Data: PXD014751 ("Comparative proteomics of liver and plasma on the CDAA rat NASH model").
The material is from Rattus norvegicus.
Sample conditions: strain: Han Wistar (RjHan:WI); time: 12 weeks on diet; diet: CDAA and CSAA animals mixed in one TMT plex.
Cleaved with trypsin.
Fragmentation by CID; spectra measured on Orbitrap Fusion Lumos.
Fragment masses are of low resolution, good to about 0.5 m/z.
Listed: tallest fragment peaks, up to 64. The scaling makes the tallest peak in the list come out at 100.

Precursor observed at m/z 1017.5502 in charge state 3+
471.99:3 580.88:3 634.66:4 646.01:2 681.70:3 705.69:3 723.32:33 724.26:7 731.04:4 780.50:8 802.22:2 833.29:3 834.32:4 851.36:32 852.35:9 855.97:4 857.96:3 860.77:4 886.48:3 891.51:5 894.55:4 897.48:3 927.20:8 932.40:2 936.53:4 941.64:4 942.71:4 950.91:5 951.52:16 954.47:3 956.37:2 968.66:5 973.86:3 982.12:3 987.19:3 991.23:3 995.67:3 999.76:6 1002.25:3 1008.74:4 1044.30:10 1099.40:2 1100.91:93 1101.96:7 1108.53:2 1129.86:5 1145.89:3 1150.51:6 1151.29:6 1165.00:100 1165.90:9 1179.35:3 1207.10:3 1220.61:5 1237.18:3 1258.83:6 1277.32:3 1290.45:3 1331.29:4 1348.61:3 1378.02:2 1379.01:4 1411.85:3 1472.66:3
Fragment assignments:
y6 723.32
y7 851.36
y10 1150.51
b13^2+ 894.55
b14^2+ 951.52
b15^2+ 1008.74
b16^2+ 1044.30
b17^2+ 1100.91
b18^2+ 1165.00
y6 isotope 724.26
y7 isotope 852.35
Interpretation: [TMT6plex]-DK[TMT6plex]TISSSLAVVDLIDAIQPGC[Carbamidomethyl]INY (fairly confident)
Elemental formula: C129[13C]8H226N30[15N]2O43S
Bonds covered: 6 of 23
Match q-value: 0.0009
Source protein: Plastin-3 (Pls3, Q63598)
Measured neutral mass: 3049.629 Da